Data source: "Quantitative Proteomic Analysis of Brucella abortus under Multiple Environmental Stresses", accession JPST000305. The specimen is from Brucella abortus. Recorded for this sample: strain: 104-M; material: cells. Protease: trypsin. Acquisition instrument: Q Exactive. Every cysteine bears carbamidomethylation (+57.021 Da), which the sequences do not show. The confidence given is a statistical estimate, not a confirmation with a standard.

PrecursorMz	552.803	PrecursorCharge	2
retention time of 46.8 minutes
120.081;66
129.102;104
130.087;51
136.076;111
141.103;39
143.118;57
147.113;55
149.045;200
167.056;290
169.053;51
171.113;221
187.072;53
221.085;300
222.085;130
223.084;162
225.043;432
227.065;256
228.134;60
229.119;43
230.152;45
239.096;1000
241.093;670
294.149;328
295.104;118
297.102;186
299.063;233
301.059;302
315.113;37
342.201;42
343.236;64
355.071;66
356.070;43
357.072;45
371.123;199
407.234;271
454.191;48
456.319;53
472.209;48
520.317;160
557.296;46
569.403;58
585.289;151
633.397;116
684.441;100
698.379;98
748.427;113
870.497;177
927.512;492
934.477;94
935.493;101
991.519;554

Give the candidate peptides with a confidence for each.
- IGGEDLLIM[Oxidation]K - 99%

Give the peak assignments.
y1 +K 147.11, y2 +M[Oxidation] 294.15, y3 +I 407.23, y4 +L 520.32, y5 +L 633.40, y6 +D 748.43, y8 +GE 934.48, y9 +G 991.52, b2 +IG 171.11, b3 +G 228.13, b5 +ED 472.21, b6 +L 585.29, b7 +L 698.38, y1-H2O 129.10, y1-NH3 130.09, y2-CH4SO 230.15, y3-CH4SO 343.24, y4-CH4SO 456.32, y5-CH4SO 569.40, y8-CH4SO 870.50, y9-CH4SO 927.51, b5-H2O 454.19, a2 143.12, a6 557.30, internal DLL 342.20

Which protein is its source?
Co-chaperonin GroES (groES, P0CB34), residues 80 to 89.

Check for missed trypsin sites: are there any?
No.

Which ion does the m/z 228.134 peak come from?
The peak at m/z 228.134 belongs to b3, i.e. the first 3 residues (IGG), charge 1+.